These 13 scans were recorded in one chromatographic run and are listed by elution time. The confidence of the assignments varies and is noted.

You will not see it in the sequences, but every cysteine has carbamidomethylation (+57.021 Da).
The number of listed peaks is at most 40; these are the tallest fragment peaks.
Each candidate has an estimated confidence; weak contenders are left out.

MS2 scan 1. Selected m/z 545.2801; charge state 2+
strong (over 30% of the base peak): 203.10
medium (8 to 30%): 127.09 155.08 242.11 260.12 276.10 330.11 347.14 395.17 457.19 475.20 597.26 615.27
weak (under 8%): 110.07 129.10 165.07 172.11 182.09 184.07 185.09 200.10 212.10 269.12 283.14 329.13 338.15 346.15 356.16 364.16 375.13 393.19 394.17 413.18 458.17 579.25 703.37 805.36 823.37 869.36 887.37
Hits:
1. GETVVQGGTGGK (about even)
Measured neutral mass: 1088.546 Da
Peaks accounted for:
- 129.10: y1-H2O
- 260.12: a3
- 703.37: y8

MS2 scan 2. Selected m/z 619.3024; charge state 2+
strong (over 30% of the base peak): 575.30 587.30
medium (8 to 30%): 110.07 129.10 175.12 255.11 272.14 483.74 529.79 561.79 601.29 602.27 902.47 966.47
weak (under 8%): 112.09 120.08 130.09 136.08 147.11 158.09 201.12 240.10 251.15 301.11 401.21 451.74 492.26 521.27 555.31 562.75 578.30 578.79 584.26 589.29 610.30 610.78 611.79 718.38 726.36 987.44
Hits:
1. DRPPM[Oxidation]SYSLR (highly likely)
Chemical formula: C52H84N16O17S
Precursor error: -1.5 ppm
Share of listed intensity explained: 59%
Measured neutral mass: 1236.590 Da
Peaks accounted for:
- 112.09: imm(R-NH3)
- 136.08: imm(Y)
- 158.09: y1-NH3
- 175.12: y1
- 255.11: b2-NH3
- 272.14: b2
- 451.74: y8-CH4SO^2
- 483.74: y8^2
- 521.27: y4-NH3
- 529.79: y9-CH4SO^2
- 561.79: y9^2
- 587.30: precursor-CH4SO^2
- 610.30: precursor-H2O^2
- 902.47: y8-CH4SO
- 966.47: y8

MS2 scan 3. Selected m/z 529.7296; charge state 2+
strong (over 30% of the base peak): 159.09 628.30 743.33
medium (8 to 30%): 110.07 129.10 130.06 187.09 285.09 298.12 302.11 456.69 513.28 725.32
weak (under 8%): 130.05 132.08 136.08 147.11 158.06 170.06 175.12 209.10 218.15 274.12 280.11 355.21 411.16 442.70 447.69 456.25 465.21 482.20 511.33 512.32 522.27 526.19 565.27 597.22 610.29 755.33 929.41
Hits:
1. [Acetyl]-SWDDGTHAK (almost certain)
Chemical formula: C45H63N13O17
Precursor error: -1.7 ppm
Share of listed intensity explained: 74%
Measured neutral mass: 1057.445 Da
Peaks accounted for:
- 110.07: imm(H)
- 129.10: y1-H2O
- 130.05: b1
- 147.11: y1
- 159.09: imm(W)
- 209.10: internal-HA
- 218.15: y2
- 274.12: internal-WD-CO
- 298.12: b2-H2O
- 302.11: internal-WD
- 355.21: y3
- 411.16: internal-DGTH
- 456.25: y4
- 456.69: y8-NH3^2
- 465.21: y8^2
- 513.28: y5
- 610.29: y6-H2O
- 628.30: y6
- 725.32: y7-H2O
- 743.33: y7
- 929.41: y8

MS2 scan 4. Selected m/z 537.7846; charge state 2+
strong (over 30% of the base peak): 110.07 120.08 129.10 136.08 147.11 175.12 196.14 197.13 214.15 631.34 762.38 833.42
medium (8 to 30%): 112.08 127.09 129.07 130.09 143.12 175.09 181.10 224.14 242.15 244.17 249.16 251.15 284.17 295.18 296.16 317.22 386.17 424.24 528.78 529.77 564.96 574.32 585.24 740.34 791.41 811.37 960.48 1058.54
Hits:
1. QIAMGAADAVK (almost certain)
Chemical formula: C45H79N13O15S
Precursor error: +0.7 ppm
Share of listed intensity explained: 49%
Measured neutral mass: 1073.555 Da
Peaks accounted for:
- 129.07: internal-GA
- 129.10: y1-H2O
- 130.09: y1-NH3
- 147.11: y1
- 214.15: a2
- 224.14: b2-H2O
- 242.15: b2
- 295.18: b3-H2O
- 296.16: b3-NH3
- 317.22: y3
- 528.78: precursor-H2O^2
- 574.32: y6
- 631.34: y7
- 740.34: b8-H2O
- 762.38: y8
- 811.37: b9-H2O
- 833.42: y9

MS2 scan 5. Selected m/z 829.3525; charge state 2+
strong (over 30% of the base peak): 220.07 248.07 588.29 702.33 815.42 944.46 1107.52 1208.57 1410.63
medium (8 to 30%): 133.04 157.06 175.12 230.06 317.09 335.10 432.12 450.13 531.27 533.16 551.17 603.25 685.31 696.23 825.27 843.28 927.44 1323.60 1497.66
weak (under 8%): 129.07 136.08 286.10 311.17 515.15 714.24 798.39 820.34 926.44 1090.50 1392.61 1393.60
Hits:
1. CSSDTYEINGPCVR (almost certain)
Chemical formula: C66H104N20O26S2
Precursor error: +2.0 ppm
Share of listed intensity explained: 94%
Measured neutral mass: 1656.690 Da
Peaks accounted for:
- 133.04: a1
- 136.08: imm(Y)
- 175.12: y1
- 220.07: a2
- 230.06: b2-H2O
- 248.07: b2
- 317.09: b3-H2O
- 335.10: b3
- 432.12: b4-H2O
- 450.13: b4
- 531.27: y4
- 533.16: b5-H2O
- 551.17: b5
- 588.29: y5
- 685.31: y6-NH3
- 696.23: b6-H2O
- 702.33: y6
- 714.24: b6
- 798.39: y7-NH3
- 815.42: y7
- 820.34: precursor-H2O^2
- 825.27: b7-H2O
- 843.28: b7
- 926.44: y8-H2O
- 927.44: y8-NH3
- 944.46: y8
- 1090.50: y9-NH3
- 1107.52: y9
- 1208.57: y10
- 1323.60: y11
- 1392.61: y12-H2O
- 1393.60: y12-NH3
- 1410.63: y12
- 1497.66: y13

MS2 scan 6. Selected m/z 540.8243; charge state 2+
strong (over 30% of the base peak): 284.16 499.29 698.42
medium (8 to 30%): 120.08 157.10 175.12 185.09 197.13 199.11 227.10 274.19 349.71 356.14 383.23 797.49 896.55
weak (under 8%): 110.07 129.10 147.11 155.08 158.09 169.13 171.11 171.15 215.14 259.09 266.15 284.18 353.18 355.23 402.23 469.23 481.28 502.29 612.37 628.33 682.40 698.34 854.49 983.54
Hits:
1. SPVVPVVEVR (almost certain)
Chemical formula: C49H85N13O14
Precursor error: +0.1 ppm
Share of listed intensity explained: 62%
Measured neutral mass: 1079.634 Da
Peaks accounted for:
- 157.10: a2
- 158.09: y1-NH3
- 169.13: internal-PV-CO
- 175.12: y1
- 185.09: b2
- 197.13: internal-PV
- 266.15: b3-H2O
- 274.19: y2
- 284.16: b3
- 349.71: y6^2
- 355.23: a4
- 383.23: b4
- 502.29: y4
- 698.42: y6
- 797.49: y7
- 896.55: y8

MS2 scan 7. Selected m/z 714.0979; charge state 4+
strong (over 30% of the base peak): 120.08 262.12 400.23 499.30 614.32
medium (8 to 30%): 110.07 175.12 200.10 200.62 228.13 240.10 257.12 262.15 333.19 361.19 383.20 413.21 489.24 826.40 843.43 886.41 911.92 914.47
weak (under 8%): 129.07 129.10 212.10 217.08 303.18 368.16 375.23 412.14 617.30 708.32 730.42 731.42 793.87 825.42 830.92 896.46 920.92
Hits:
1. GGFVQQGDATDVAAEHGVTVAQTDVPGAR (highly likely)
Chemical formula: C120H189N37O44
Precursor error: -2.2 ppm
Share of listed intensity explained: 84%
Measured neutral mass: 2852.362 Da
Peaks accounted for:
- 110.07: imm(H)
- 120.08: imm(F)
- 129.07: internal-GA
- 175.12: y1
- 200.10: internal-AQ
- 200.62: y4^2
- 217.08: internal-TD
- 228.13: internal-VQ
- 257.12: internal-QQ
- 262.12: b3
- 303.18: y3
- 333.19: a4
- 361.19: b4
- 383.20: y4-NH3
- 400.23: y4
- 413.21: y8-H2O^2
- 489.24: b5
- 499.30: y5
- 614.32: y6
- 617.30: b6
- 825.42: y8-H2O
- 826.40: y8-NH3
- 830.92: y17-H2O^2
- 843.43: y8
- 896.46: y9-H2O
- 911.92: b19-H2O^2
- 914.47: y9
- 920.92: b19^2

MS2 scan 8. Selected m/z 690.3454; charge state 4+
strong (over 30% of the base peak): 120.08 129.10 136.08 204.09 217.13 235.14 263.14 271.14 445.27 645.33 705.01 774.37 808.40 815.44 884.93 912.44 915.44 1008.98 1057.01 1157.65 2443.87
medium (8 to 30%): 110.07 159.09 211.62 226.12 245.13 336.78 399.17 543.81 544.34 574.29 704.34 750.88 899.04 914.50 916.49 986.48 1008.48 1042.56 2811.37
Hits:
1. VYVGNLPWDVDNGRLEQVFSEHGK (highly likely)
Chemical formula: C124H184N34O38
Precursor error: +0.5 ppm
Share of listed intensity explained: 50%
Measured neutral mass: 2757.352 Da
Peaks accounted for:
- 110.07: imm(H)
- 120.08: imm(F)
- 129.10: y1-H2O
- 136.08: imm(Y)
- 159.09: imm(W)
- 235.14: a2
- 245.13: b2-H2O
- 263.14: b2
- 271.14: internal-VGN
- 399.17: internal-PWD
- 704.34: y6
- 705.01: y18^3
- 750.88: y13^2
- 808.40: y14^2
- 915.44: y16^2
- 1008.48: y17^2
- 1008.98: y17^2 M+1
- 1057.01: y18^2

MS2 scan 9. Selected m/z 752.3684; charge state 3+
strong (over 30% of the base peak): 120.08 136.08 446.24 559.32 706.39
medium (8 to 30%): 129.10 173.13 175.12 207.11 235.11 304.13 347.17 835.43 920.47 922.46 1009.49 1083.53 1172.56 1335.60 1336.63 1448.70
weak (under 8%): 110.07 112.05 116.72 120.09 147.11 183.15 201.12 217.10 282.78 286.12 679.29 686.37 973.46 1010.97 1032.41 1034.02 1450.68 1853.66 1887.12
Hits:
1. FSSLEDKIYYSSEFLVGDR (almost certain)
Chemical formula: C103H151N23O34
Precursor error: +1.8 ppm
Share of listed intensity explained: 77%
Measured neutral mass: 2254.083 Da
Peaks accounted for:
- 120.08: imm(F)
- 136.08: imm(Y)
- 173.13: internal-SL-CO
- 175.12: y1
- 201.12: internal-SL
- 207.11: a2
- 217.10: b2-H2O
- 235.11: b2
- 304.13: b3-H2O
- 347.17: y3
- 446.24: y4
- 559.32: y5
- 679.29: b6
- 706.39: y6
- 835.43: y7
- 920.47: b8
- 922.46: y8
- 1009.49: y9
- 1083.53: b9
- 1172.56: y10
- 1448.70: y12

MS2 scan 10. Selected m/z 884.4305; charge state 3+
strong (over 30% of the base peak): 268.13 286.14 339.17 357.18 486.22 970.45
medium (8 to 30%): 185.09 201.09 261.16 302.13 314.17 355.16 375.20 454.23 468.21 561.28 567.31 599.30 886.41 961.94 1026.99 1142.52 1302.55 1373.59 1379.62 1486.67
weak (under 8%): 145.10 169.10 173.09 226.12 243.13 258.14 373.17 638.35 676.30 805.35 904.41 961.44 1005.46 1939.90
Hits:
1. [Acetyl]-AATAELIPAGEVIACHTVEDWNNK (almost certain)
Chemical formula: C115H179N31O39S
Precursor error: -0.0 ppm
Share of listed intensity explained: 98%
Measured neutral mass: 2650.270 Da
Peaks accounted for:
- 145.10: internal-AT-CO
- 169.10: internal-PA
- 173.09: internal-AT
- 185.09: b2
- 201.09: internal-AE
- 226.12: internal-PAG
- 243.13: internal-EL
- 258.14: a3
- 261.16: y2
- 268.13: b3-H2O
- 286.14: b3
- 302.13: internal-TAE
- 314.17: internal-AEL
- 339.17: b4-H2O
- 355.16: internal-PAGE
- 357.18: b4
- 373.17: internal-ATAE
- 375.20: y3
- 454.23: internal-PAGEV
- 468.21: b5-H2O
- 486.22: b5
- 561.28: y4
- 567.31: internal-PAGEVI
- 599.30: b6
- 676.30: y5
- 805.35: y6
- 886.41: y15^2
- 904.41: y7
- 961.44: y17-H2O^2
- 961.94: y17-NH3^2
- 970.45: y17^2
- 1005.46: y8
- 1026.99: y18^2
- 1142.52: y9
- 1302.55: y10
- 1373.59: y11
- 1486.67: y12
- 1939.90: y17

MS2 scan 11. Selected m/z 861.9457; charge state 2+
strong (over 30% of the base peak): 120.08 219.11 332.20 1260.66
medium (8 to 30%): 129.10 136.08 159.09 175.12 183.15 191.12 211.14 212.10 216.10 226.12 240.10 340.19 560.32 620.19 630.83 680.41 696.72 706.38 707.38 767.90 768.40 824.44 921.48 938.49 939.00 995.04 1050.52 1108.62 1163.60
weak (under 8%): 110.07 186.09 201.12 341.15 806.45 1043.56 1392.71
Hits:
1. AFLMPIEDVFSIQGR (almost certain)
Chemical formula: C79H123N19O22S
Precursor error: -2.5 ppm
Share of listed intensity explained: 65%
Measured neutral mass: 1721.877 Da
Peaks accounted for:
- 120.08: imm(F)
- 175.12: y1
- 183.15: internal-PI-CO
- 186.09: internal-QG
- 191.12: a2
- 201.12: internal-SI
- 211.14: internal-PI
- 219.11: b2
- 332.20: b3
- 340.19: internal-PIE
- 560.32: y5
- 630.83: y11^2
- 707.38: y6
- 806.45: y7
- 921.48: y8
- 1050.52: y9
- 1163.60: y10
- 1260.66: y11

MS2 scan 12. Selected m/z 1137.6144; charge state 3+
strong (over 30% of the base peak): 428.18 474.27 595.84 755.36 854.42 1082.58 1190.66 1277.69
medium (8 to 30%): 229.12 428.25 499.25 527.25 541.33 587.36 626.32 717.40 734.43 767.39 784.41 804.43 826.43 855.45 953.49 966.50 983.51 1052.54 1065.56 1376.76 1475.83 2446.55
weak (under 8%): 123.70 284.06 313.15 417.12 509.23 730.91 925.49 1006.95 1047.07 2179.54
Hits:
1. IVNTLNEAQVPSQDVVEVVVSPPYVFLPMVK (highly likely)
Chemical formula: C157H252N36O46S
Precursor error: +0.2 ppm
Share of listed intensity explained: 72%
Measured neutral mass: 3409.821 Da
Peaks accounted for:
- 229.12: internal-VE
- 313.15: internal-PSQ
- 428.18: internal-PSQD
- 428.25: b4
- 474.27: y4
- 527.25: internal-PSQDV
- 541.33: b5
- 587.36: y5
- 595.84: y10^2
- 626.32: internal-PSQDVV
- 717.40: y6-NH3
- 734.43: y6
- 767.39: b7-NH3
- 784.41: b7
- 855.45: b8
- 983.51: b9
- 1065.56: b10-NH3
- 1082.58: b10
- 1190.66: y10
- 1277.69: y11
- 1376.76: y12
- 1475.83: y13

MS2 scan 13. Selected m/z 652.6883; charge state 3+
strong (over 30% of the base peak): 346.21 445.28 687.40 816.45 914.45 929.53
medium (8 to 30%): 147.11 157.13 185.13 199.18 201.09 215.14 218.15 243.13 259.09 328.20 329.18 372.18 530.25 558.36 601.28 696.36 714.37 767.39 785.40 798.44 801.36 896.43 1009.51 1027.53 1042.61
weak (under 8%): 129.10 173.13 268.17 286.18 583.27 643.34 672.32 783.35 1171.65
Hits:
1. IATVEEAAELIEELVQAK (almost certain)
Chemical formula: C86H146N20O31
Precursor error: -1.6 ppm
Share of listed intensity explained: 90%
Measured neutral mass: 1955.043 Da
Peaks accounted for:
- 129.10: y1-H2O
- 147.11: y1
- 157.13: a2
- 185.13: b2
- 201.09: internal-EA
- 215.14: internal-EL-CO
- 218.15: y2
- 243.13: internal-EL
- 259.09: internal-EE
- 268.17: b3-H2O
- 286.18: b3
- 328.20: y3-H2O
- 329.18: y3-NH3
- 346.21: y3
- 372.18: internal-IEE
- 445.28: y4
- 558.36: y5
- 687.40: y6
- 696.36: b7-H2O
- 714.37: b7
- 767.39: b8-H2O
- 785.40: b8
- 798.44: y7-H2O
- 816.45: y7
- 896.43: b9-H2O
- 914.45: b9
- 929.53: y8
- 1009.51: b10-H2O
- 1027.53: b10
- 1042.61: y9
- 1171.65: y10

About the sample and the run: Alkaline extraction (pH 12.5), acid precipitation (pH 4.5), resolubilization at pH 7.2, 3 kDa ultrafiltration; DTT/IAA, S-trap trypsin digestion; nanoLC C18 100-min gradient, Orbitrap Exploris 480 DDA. The sample: organism: Brassica napus; material: rapeseed protein isolate; extract: alkaline extraction, acid precipitation, soluble at pH 7.2, ultrafiltration 3 kDa. Proteolysis was carried out with trypsin. Precursors were fragmented using HCD; instrument: Orbitrap Exploris 480.